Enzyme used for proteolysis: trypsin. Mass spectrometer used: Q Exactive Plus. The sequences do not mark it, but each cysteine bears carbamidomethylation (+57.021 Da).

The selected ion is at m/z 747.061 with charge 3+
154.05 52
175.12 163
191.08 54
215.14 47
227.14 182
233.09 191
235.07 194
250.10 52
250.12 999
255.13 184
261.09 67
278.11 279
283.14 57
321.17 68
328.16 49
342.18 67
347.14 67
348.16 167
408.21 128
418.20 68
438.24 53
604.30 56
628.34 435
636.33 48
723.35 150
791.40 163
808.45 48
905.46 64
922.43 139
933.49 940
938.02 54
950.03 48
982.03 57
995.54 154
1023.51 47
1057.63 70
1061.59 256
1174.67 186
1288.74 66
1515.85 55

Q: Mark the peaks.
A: y3+ (321.17) | y4+ (408.21) | y6+ (636.33) | y7+ (723.35) | y9+ (933.49) | y10+ (1061.59) | y11+ (1174.67) | y14+ (1515.85) | y17++ (938.02) | b2+ (278.11) | b2-NH3+ (261.09) | b3-H2O+ (347.14) | a2+ (250.12) | int SM[Oxidation] (235.07) | int VNN (328.16) | int NNL (342.18) | int SM[Oxidation]I (348.16)

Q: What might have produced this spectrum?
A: NYSM[Oxidation]IVNNLLKPISVESSSK
Conf.: firm

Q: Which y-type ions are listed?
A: y3, y4, y6, y7, y9, y10, y11, y14 and y17.